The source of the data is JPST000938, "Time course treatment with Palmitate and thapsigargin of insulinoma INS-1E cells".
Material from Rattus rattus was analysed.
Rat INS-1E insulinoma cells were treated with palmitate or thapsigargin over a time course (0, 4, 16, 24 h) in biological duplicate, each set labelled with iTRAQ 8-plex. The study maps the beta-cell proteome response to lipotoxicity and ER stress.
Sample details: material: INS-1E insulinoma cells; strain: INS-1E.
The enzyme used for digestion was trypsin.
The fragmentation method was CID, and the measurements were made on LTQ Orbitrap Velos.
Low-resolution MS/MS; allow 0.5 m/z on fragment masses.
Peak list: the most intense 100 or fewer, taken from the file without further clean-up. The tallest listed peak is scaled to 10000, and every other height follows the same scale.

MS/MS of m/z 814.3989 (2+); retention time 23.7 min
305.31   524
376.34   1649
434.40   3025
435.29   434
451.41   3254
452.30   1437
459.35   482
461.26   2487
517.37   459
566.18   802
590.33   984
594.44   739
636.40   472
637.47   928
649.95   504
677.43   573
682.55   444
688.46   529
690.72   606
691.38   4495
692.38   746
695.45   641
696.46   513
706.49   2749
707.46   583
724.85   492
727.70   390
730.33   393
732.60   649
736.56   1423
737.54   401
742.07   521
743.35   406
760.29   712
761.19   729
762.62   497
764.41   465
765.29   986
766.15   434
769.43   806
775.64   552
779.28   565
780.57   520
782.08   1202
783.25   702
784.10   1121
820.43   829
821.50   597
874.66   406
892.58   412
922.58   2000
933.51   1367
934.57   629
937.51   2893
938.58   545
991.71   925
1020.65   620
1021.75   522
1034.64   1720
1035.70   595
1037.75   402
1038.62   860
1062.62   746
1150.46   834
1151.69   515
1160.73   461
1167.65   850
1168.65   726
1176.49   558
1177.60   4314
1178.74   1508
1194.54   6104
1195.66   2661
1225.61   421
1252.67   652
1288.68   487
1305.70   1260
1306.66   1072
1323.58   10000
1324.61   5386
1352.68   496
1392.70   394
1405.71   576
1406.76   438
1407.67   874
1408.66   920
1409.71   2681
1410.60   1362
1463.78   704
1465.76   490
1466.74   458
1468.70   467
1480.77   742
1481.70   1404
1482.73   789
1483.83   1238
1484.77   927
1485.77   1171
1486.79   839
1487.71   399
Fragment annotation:
mz,ion
1194.54,y10
691.38,y6
1177.60,y10-NH3
434.40,b1
937.51,b5
1195.66,y10 iso1
461.26,y4
1034.64,y9
1178.74,y10-NH3 iso1
933.51,y8
590.33,y5
1038.62,b6
1167.65,b7
820.43,y7
566.18,a2
692.38,y6 iso1
594.44,b2
1168.65,b7 iso1
695.45,b3
934.57,y8 iso1
1035.70,y9 iso1
677.43,b3-H2O
1176.49,y10-H2O
938.58,b5 iso1
1352.68,b9
435.29,b1 iso1
Sequence: (itraq8)-EC(cam)TLETEGQTR (confidence 99%)
Mods: an iTRAQ 8-plex tag on the N-terminus and carbamidomethylation on C2
Calculated mass: 1626.7826 Da
Precursor error: +0.4 ppm
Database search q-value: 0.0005
Neutral mass: 1626.783 Da